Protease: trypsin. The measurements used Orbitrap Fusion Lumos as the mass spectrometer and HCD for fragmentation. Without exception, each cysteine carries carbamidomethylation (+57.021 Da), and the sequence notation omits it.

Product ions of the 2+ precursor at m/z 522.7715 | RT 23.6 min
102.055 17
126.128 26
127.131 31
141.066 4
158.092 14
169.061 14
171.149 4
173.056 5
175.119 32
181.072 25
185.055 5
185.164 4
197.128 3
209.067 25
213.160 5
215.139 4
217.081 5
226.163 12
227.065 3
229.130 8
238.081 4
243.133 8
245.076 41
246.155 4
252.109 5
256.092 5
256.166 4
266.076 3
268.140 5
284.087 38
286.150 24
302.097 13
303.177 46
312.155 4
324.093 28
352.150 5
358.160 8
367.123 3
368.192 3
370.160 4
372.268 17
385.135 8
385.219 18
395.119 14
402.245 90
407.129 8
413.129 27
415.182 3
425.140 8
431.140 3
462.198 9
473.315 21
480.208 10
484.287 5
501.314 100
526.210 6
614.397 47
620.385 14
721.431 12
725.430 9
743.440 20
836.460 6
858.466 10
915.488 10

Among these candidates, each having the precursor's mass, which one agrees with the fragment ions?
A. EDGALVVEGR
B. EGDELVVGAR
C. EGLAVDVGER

The answer is B.

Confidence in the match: confident, 99%
Assigned peaks:
mz,ion
102.055,a1
158.092,y1-NH3
169.061,b2-H2O
173.056,int. GD
175.119,y1
185.164,int. LV-CO
213.160,int. LV
215.139,int. EL-CO
217.081,int. DE-CO
227.065,int. DE-H2O
229.130,y2-NH3
243.133,int. EL
245.076,int. DE
246.155,y2
256.166,int. VVG
284.087,b3-H2O
286.150,y3-NH3
302.097,b3
303.177,y3
358.160,int. DEL
385.219,y4-NH3
402.245,y4
413.129,b4-H2O
415.182,int. GDEL
431.140,b4
484.287,y5-NH3
501.314,y5
526.210,b5-H2O
614.397,y6
725.430,y7-H2O
743.440,y7
858.466,y8
915.488,y9